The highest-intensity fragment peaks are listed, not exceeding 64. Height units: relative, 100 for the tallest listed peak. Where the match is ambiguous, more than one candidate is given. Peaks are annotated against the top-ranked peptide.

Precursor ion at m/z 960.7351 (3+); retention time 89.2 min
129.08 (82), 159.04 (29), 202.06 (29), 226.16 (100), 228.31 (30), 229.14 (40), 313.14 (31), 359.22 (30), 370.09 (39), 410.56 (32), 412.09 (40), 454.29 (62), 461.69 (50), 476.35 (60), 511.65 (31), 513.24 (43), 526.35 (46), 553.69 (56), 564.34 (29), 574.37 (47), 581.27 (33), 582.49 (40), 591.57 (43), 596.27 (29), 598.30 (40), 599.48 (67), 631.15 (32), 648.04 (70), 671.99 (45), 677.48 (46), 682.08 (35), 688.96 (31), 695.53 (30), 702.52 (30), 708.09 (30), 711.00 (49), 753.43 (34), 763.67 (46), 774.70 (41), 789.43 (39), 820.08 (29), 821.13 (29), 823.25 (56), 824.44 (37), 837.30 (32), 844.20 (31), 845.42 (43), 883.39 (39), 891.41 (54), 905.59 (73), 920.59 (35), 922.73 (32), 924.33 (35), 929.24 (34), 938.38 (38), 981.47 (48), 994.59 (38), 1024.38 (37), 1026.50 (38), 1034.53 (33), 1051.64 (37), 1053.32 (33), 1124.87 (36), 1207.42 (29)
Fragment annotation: 129.08 y(1)-H2O+; 476.35 y(4)-H3PO4+; 526.35 b(9)++; 574.37 y(4)+; 598.30 b(5)+; 695.53 b(6)+; 891.41 y(8)-H3PO4+; 1051.64 b(9)+
Ranking:
  KLNNQPQVETEANEES[+79.9663]DDANS[+79.9663]M[+15.9949]IK - 50%
  KLNNQPQVET[+79.9663]EANEESDDANS[+79.9663]M[+15.9949]IK - 35%
The doubt is over which residue is modified.
Source protein: Oxysterol-binding protein homolog 1 (SWH1, P35845) | Neutral mass: 2879.183 Da

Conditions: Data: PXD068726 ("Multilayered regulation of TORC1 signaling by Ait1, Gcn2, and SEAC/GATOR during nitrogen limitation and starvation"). Biological source: Saccharomyces cerevisiae. The enzyme used for digestion was trypsin. Run on Orbitrap Fusion Lumos. The fragment scans are low resolution (about ±0.5 m/z).